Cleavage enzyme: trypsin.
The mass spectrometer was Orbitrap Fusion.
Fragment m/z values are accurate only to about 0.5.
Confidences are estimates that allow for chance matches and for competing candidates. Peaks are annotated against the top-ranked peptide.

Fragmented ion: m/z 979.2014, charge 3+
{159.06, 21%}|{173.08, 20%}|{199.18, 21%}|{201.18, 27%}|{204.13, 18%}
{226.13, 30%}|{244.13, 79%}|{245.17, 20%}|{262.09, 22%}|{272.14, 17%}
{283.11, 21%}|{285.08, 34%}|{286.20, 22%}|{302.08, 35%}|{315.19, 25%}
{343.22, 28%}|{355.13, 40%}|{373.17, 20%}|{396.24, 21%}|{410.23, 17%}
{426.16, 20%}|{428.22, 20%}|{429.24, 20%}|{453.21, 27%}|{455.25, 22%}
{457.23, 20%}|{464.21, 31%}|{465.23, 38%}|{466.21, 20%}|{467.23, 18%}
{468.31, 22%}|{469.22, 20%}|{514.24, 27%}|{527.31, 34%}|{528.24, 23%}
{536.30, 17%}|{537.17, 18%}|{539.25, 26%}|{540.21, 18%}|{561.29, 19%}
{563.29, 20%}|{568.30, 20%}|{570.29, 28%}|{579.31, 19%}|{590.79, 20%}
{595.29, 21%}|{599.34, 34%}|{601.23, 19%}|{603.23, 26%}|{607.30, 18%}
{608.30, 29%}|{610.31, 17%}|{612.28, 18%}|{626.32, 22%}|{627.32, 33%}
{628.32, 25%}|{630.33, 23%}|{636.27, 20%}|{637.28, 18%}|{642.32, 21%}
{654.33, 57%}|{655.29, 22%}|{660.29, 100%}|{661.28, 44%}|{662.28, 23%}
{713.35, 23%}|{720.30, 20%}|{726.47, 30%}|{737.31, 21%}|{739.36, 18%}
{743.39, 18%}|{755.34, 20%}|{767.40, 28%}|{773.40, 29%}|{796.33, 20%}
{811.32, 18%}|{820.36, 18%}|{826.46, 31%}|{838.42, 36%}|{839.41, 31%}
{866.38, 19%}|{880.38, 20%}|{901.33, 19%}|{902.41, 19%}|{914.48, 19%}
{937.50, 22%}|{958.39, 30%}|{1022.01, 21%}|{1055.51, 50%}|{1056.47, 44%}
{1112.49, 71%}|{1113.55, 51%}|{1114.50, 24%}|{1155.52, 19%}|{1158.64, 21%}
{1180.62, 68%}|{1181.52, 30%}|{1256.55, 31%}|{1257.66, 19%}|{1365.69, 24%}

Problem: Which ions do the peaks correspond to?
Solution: 660.29 (y(6)), 1112.49 (y(12)), 1113.55 (y(12) isotope), 1055.51 (y(11)), 661.28 (y(6) isotope), 627.32 (b(6)), 1256.55 (b(13)), 464.21 (y(4)), 958.39 (y(10)), 726.47 (b(7)), 773.40 (y(7)), 514.24 (b(5)), 642.32 (y(6)-H2O), 563.29 (y(5)), 755.34 (y(16)++ or y(7)-H2O), 426.16 (b(4)-NH3), 901.33 (y(9)), 1257.66 (b(13) isotope), 914.48 (a(9)), 579.31 (b(12)++), 1155.52 (y(25)++), 204.13 (y(2)), 610.31 (b(6)-NH3)

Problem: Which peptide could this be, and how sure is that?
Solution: KNTVAIVTDGSAVLGLGNLGPGGALPVMEGK
Estimated probability: 0.99

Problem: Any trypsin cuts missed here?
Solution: Missed cleavages: 1; C-terminal to K1.

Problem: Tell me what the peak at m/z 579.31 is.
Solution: The annotation at m/z 579.31 is b(12)++, which stands for the first 12 residues (KNTVAIVTDGSA), charge 2+.